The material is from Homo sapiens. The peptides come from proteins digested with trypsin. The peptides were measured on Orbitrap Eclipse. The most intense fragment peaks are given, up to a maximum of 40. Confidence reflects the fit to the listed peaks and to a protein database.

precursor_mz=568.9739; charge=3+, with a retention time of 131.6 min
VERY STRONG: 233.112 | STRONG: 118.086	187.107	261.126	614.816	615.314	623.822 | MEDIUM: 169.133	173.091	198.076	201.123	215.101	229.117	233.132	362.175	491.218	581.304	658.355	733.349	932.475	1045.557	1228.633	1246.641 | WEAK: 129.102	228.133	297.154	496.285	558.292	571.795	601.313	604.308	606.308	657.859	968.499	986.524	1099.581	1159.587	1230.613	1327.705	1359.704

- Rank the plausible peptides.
    M[Oxidation]LTELEKALNSIIDV - 0.99

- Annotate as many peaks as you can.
  y1 at 118.086, y2 at 233.112, b2 at 261.126, b3 at 362.175, b4 at 491.218, b5 at 604.308, b6 at 733.349, b8 at 932.475, b9 at 1045.557, b10 at 1159.587, b11 at 1246.641, b11++ at 623.822, b12 at 1359.704, y2-H2O at 215.101, b10-NH3++ at 571.795, b11-H2O at 1228.633, b11-H2O++ at 614.816, b11-NH3++ at 615.314, a2 at 233.132, int. SI at 201.123, int. LN at 228.133, int. ID at 229.117

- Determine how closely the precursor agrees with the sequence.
  The expected m/z is 568.9745, making the error -1.0 ppm.